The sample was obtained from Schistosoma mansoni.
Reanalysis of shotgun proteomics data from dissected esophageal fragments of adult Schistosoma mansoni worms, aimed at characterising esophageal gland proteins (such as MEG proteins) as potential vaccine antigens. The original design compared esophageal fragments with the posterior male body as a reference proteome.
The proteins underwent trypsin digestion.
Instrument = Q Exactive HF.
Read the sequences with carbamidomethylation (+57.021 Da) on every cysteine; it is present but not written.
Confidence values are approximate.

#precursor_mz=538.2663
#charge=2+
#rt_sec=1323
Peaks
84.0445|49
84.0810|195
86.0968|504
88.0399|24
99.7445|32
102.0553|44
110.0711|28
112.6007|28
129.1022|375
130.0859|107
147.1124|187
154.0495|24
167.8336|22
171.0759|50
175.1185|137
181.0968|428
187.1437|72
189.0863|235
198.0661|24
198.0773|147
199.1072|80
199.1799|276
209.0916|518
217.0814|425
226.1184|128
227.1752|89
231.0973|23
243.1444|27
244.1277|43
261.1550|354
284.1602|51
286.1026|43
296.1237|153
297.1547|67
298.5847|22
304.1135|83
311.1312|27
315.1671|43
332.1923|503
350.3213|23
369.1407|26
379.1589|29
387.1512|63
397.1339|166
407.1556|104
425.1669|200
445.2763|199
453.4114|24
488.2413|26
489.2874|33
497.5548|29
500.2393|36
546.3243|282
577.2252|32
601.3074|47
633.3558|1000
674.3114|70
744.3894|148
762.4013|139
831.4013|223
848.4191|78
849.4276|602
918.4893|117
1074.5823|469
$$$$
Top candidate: EPSESTIANK [99%]
PTMs: none | Formula: C44H74N12O19 | Theoretical neutral mass: 1074.5193 Da | Precursor error: -1.2 ppm | Protein match: ANK_REP_REGION domain-containing protein (A0A3Q0KJ74) | Species: Schistosoma mansoni | Order not fixed by the main ion series: E1-P2
Peaks accounted for: 633.3558 (y6), 849.4276 (y8), 209.0916 (b2-18), 86.0968 (Imm-L/I), 332.1923 (y3), 217.0814 (internal SE), 129.1022 (y1-18), 261.1550 (y2), 546.3243 (y5), 189.0863 (internal ST), 425.1669 (b4-18), 445.2763 (y4), 84.0810 (Imm-K-17), 147.1124 (y1), 296.1237 (b3-18), 744.3894 (y7-18), 762.4013 (y7), 130.0859 (y1-17), 304.1135 (internal SES), 199.1072 (a2), 171.0759 (internal ST-18), 84.0445 (Imm-E-18), 102.0553 (a1), 244.1277 (y2-17), 286.1026 (internal SES-18), 315.1671 (y3-17), 243.1444 (y2-18)